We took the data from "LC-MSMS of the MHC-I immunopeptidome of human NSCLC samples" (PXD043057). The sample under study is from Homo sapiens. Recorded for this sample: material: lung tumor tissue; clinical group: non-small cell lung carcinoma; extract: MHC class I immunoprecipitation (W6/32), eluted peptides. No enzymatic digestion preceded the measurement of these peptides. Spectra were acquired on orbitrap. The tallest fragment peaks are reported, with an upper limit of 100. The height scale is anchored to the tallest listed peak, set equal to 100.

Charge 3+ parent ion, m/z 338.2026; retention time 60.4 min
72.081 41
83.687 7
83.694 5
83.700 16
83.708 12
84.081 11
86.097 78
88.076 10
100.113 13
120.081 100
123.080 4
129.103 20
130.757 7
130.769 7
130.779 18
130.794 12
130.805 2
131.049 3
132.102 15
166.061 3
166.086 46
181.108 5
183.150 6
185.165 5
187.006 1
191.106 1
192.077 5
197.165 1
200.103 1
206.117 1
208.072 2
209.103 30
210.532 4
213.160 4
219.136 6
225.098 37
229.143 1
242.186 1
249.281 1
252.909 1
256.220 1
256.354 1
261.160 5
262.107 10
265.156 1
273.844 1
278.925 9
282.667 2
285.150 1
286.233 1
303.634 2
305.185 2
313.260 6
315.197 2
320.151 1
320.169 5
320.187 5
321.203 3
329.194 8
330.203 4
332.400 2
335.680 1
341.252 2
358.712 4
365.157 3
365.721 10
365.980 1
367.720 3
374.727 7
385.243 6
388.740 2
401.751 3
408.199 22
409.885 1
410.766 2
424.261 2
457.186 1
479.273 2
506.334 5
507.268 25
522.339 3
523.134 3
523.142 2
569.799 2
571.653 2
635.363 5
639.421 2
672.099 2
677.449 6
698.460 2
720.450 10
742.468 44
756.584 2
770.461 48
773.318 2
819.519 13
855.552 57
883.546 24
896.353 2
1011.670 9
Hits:
  AHQAVKIVF	99%
PTMs: none; Theoretical neutral mass: 1011.5866 Da; Error: -0.6 ppm; Bond coverage: 6 of 8; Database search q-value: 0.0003; Source protein: N-acetyl-D-glucosamine kinase (NAGK, Q9UJ70); Species: Homo sapiens; Stretches of unproven order: A1-H2, Q3-A4
Marked peaks: 72.081 (V immonium); 84.081 (K-NH3 immonium); 86.097 (L/I immonium); 120.081 (F immonium); 166.086 (y_1); 181.108 (a_2); 209.103 (b_2); 265.156 (y_2); 341.252 (internal-VKI); 365.721 (b_7-H2O^2+); 374.727 (b_7^2+); 408.199 (b_4); 424.261 (b_8^2+); 479.273 (a_5); 506.334 (y_4); 507.268 (b_5); 635.363 (b_6)